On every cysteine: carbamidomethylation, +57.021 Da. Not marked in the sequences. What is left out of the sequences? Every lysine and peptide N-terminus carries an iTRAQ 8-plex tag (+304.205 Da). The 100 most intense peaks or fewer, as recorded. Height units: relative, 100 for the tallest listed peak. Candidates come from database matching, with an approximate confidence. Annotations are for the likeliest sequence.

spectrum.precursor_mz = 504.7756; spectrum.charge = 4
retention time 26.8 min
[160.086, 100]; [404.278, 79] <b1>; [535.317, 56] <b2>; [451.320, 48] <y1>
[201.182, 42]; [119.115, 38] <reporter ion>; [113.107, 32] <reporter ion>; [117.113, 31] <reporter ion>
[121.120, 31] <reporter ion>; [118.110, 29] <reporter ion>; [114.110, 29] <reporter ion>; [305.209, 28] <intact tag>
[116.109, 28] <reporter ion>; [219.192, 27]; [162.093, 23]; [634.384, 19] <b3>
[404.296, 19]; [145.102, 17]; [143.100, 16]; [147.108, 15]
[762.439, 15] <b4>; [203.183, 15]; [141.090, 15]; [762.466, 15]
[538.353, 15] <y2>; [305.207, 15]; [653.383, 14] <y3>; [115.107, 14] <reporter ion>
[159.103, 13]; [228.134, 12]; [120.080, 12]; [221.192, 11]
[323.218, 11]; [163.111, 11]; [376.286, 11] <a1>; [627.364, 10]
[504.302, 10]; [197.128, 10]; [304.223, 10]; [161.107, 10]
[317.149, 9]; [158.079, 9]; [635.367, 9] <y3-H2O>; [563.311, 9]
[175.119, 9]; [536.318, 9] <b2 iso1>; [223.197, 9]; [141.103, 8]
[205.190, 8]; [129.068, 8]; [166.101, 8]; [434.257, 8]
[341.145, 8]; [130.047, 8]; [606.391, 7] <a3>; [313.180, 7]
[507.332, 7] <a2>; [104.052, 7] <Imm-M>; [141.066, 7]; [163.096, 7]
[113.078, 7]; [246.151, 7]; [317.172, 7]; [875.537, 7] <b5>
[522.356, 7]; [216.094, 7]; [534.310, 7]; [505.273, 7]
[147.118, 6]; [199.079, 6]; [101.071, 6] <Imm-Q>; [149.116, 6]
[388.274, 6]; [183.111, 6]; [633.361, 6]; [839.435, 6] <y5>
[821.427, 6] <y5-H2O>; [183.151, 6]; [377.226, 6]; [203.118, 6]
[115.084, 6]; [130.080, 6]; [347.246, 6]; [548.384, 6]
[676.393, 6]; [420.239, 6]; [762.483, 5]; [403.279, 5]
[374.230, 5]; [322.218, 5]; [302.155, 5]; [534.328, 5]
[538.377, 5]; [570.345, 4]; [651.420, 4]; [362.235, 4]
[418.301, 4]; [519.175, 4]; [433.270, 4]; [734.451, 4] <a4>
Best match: VMVQINTSGEDSK
Estimated confidence: 99%
Mods: only the fixed ones
Calculated monoisotopic mass: 2015.0819 Da
Matched intensity: 44%
From protein: Pyridoxal phosphate homeostasis protein (Plpbp, Q9Z2Y8)
Protein positions: 141-153
Organism: Mus musculus

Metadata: Taxonomy: Mus musculus. Conditions of this sample: material: cultured fibroblast cells; time: 24 h treatment; medium: DMEM with 10% fetal bovine serum; mixed in run: normal NIH-3T3 and Ras-transformed NIH-3T3 cells treated with vehicle (DMSO), geldanamycin, PU-H71 or pochoxime A. Protein digestion was performed with trypsin. Measurements were performed with TripleTOF 5600 as the instrument.